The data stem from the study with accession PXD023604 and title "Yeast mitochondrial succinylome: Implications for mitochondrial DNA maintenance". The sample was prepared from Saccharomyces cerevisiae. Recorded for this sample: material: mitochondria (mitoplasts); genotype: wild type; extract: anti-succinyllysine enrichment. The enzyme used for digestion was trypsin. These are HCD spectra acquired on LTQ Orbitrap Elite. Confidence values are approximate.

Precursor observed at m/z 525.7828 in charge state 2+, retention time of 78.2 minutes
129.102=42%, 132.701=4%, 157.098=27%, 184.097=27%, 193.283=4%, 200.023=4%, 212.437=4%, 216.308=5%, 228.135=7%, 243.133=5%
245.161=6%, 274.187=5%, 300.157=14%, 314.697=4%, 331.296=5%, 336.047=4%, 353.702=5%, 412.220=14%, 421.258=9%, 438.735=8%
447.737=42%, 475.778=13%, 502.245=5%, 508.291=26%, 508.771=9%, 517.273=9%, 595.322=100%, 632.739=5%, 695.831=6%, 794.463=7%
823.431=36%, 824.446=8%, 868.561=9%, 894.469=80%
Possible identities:
- GVAK[Succinyl]SSFVR - very high, 99%
Theoretical neutral mass: 1049.5506 Da | Precursor mass error: +0.5 ppm | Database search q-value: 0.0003 | Source protein: Uncharacterized protein YBR230W-A (YBR230W-A, Q3E762) | Location: 17-25 | Order not fixed by the main ion series: G1-V2
Labelled peaks:
a2: 129.102
b2: 157.098
b3: 228.135
y2: 274.187
int(AK[Succinyl]): 300.157
y6 2+: 412.220
y3: 421.258
b8 2+: 438.735
y7 2+: 447.737
y4: 508.291
precursor-NH3 2+: 517.273
y5: 595.322
y6: 823.431
y7: 894.469